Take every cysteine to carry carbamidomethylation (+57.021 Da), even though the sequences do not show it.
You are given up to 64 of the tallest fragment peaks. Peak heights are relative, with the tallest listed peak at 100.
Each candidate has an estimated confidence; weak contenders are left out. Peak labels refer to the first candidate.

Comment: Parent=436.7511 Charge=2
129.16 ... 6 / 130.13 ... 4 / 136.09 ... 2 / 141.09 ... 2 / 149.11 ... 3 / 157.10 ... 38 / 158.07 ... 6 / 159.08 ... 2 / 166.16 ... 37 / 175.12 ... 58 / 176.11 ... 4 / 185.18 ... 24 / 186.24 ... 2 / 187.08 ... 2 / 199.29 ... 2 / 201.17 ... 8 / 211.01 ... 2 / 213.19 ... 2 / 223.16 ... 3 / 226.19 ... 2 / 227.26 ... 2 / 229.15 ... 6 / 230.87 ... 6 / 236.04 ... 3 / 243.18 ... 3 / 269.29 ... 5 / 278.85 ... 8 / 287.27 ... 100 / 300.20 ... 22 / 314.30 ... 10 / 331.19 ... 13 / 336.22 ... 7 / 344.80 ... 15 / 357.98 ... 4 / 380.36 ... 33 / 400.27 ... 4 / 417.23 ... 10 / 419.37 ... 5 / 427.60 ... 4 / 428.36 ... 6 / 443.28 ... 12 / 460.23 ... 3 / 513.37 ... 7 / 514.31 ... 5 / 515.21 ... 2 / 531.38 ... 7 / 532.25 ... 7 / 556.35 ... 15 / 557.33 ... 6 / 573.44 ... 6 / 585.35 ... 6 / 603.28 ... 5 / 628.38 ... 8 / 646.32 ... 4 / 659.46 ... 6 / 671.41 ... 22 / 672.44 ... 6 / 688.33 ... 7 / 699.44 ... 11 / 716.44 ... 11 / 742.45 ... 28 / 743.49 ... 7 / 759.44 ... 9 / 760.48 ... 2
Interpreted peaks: 175.12 -> y_1 +R, 331.19 -> y_2 +R, 460.23 -> y_3 +E, 573.44 -> y_4 +L, 287.27 -> y_4(2+), 688.33 -> y_5 +D, 344.80 -> y_5(2+), 759.44 -> y_6 +A, 380.36 -> y_6(2+), 185.18 -> b_2 +LA, 300.20 -> b_3 +D, 314.30 -> y_2-NH3, 443.28 -> y_3-NH3, 556.35 -> y_4-NH3, 671.41 -> y_5-NH3, 742.45 -> y_6-NH3, 157.10 -> a_2 or y_1-H2O, 557.33 -> y_4-NH3 isotope, 672.44 -> y_5-NH3 isotope, 743.49 -> y_6-NH3 isotope, 760.48 -> y_6 isotope
Candidate: LADLERR (0.50); IADLERR (0.50)
Mass alone cannot separate the I and L versions.
Neutral mass: 871.488 Da

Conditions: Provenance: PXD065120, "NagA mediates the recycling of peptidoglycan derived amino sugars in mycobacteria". In terms of species, the sample is from Mycolicibacterium smegmatis. The sample: material: whole cells; medium: Middlebrook 7H9; time: mid-exponential phase (OD600 0.8); genotype: wild type. Enzymatic digestion was performed using trypsin. Tandem mass spectra were obtained on Orbitrap Fusion. Fragment tolerance: 0.5 m/z.